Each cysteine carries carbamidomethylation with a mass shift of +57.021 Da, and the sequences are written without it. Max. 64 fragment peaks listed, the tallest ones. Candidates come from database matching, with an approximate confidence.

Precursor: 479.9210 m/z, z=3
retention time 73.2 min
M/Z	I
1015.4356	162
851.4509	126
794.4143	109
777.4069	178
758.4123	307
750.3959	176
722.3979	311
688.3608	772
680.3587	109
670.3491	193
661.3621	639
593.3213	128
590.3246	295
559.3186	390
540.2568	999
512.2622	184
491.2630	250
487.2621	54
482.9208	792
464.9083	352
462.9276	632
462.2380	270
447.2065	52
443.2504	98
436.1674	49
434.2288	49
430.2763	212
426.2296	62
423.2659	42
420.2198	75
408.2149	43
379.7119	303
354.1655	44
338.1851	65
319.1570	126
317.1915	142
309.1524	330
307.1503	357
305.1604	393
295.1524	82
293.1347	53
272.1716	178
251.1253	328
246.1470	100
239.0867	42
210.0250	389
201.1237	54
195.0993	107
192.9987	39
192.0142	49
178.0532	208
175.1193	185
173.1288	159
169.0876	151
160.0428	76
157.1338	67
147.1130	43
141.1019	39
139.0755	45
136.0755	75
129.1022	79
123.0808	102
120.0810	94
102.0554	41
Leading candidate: YRGYPIEELAAR (99%)
Modifications: none
Molecular formula: C65H100N18O19
Precursor error: -0.0 ppm
Intensity explained: 30%
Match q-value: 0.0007
Taxon: Chlamydomonas reinhardtii
Observed mass: 1436.741 Da
Fragment annotation: 102.0554 E immonium, 136.0755 Y immonium, 175.1193 y1, 317.1915 y3, 319.1570 b5^2, 430.2763 y4, 512.2622 a4, 540.2568 b4, 559.3186 y5, 670.3491 y6-18, 688.3608 y6, 722.3979 a6, 750.3959 b6

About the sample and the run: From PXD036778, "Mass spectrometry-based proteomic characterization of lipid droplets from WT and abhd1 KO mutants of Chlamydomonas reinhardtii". The biological material was derived from Chlamydomonas reinhardtii. Recorded for this sample: material: isolated lipid droplets; treatment: nitrogen starvation; genotype: abhd1-1 knockout. Protein digestion was performed with trypsin. Acquisition was done on Q Exactive HF.